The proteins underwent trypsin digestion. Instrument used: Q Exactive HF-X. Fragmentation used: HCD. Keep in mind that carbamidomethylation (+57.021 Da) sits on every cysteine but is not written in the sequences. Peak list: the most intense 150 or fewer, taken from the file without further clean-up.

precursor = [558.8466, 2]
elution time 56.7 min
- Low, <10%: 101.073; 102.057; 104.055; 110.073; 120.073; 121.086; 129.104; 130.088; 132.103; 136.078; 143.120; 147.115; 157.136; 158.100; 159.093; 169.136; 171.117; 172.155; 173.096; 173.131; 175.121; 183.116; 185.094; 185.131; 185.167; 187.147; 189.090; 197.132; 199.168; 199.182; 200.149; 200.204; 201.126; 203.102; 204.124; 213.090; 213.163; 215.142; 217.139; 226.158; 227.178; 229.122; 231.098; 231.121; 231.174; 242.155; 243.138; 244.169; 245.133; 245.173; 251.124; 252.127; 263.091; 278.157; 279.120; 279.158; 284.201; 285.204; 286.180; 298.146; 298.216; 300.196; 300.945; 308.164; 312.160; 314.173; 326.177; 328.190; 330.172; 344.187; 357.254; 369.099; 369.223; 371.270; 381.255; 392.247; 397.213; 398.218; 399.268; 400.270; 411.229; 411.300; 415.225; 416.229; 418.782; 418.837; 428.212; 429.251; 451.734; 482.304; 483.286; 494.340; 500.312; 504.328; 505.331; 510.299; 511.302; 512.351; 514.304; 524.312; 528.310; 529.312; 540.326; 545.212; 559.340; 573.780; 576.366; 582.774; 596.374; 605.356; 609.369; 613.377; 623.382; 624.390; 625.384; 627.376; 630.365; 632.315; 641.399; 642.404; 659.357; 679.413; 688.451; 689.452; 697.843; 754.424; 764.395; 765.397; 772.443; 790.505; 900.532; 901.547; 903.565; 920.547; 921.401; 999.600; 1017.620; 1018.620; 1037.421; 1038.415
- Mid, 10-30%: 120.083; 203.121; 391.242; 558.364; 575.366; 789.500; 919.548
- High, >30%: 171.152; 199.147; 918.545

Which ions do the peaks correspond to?
y1+ = 147.115; y2+ = 278.157; y3+ = 391.242; y4+ = 504.328; y5+ = 575.366; y6+ = 688.451; y7+ = 789.500; y8+ = 918.545; y9+ = 1017.620; b2+ = 199.147; b3+ = 328.190; y1-H2O+ = 129.104; y1-NH3+ = 130.088; y8-H2O+ = 900.532; y9-H2O+ = 999.600; b4-H2O+ = 411.229; b5-H2O+ = 524.312; a2+ = 171.152; a3+ = 300.196; int. LA-CO = 157.136; int. LA = 185.131; int. TL-CO = 187.147; int. TL-H2O = 197.132; int. IL-CO = 199.182; int. VE-CO = 201.126; int. TL = 215.142; int. IL = 227.178; int. VE = 229.122; int. TLA = 286.180; int. LAI = 298.216; int. VET-H2O = 312.160; int. ETL-H2O = 326.177; int. VET = 330.172; int. ETL = 344.187; int. TLAI = 399.268; int. LAIL = 411.300; int. ETLA = 415.225; imm E = 102.057; imm M = 104.055; a2+ iso1 = 172.155; b2+ iso1 = 200.149; y2+ iso1 = 279.158; y3+ iso1 = 392.247; int. TLAI iso1 = 400.270; int. ETLA iso1 = 416.229; y4+ iso1 = 505.331; y5+ iso1 = 576.366; y6+ iso1 = 689.452; y7+ iso1 = 790.505; y8+ iso1 = 919.548; y8+ iso2 = 920.547; y9+ iso1 = 1018.620

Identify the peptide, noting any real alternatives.
VVETLAILMK
Est. probability: 99%
Close rivals: none in contention

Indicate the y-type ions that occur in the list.
y1, y2, y3, y4, y5, y6, y7, y8 and y9.

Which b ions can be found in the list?
b2 and b3.

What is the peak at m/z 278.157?
m/z 278.157 represents y2+, namely the last 2 residues (MK), charge 1+.